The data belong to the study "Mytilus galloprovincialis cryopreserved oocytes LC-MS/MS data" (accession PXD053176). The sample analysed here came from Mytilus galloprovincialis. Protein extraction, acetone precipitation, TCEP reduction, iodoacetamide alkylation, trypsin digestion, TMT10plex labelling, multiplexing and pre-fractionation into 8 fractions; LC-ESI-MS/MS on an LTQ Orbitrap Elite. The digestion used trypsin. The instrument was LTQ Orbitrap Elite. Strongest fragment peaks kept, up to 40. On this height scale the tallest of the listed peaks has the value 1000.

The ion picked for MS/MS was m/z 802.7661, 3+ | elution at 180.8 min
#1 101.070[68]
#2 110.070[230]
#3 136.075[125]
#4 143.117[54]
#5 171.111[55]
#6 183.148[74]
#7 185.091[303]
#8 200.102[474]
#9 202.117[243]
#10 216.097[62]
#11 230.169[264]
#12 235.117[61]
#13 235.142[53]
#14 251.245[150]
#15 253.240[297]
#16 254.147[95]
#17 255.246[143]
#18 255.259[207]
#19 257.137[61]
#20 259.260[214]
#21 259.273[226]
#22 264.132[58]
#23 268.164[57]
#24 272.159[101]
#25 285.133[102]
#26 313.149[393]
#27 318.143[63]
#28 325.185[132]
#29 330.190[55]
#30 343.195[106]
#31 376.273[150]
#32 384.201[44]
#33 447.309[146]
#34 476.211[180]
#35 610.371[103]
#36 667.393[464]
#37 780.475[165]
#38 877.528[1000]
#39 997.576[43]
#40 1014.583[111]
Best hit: (ac)-AAQYVASAGLTAVFHPIGYAK(tmt) (prob. 99%)
Molecular formula: C110[13C]4H173N26[15N]O30
Share of listed intensity explained: 72%
Bonds covered: 10 of 20
Residues whose order the peaks leave open: A1-A2, V5-F14
Ion assignments: 877.528: y6, 200.102: internal-AQ, 667.393: y4, 313.149: b3, 185.091: b2, 230.169: intact tag, 110.070: imm H, 476.211: b4, 780.475: y5, 376.273: y1, 447.309: y2, 136.075: imm Y, 1014.583: y7, 343.195: internal-AGLT, 610.371: y3, 285.133: internal-FH, 272.159: internal-GLT, 254.147: internal-GLT-H2O, 101.070: imm Q, 216.097: internal-SAG, 235.117: internal-HP, 257.137: internal-FH-CO, 268.164: internal-PIG, 171.111: internal-VA, 143.117: internal-VA-CO, 384.201: internal-VFH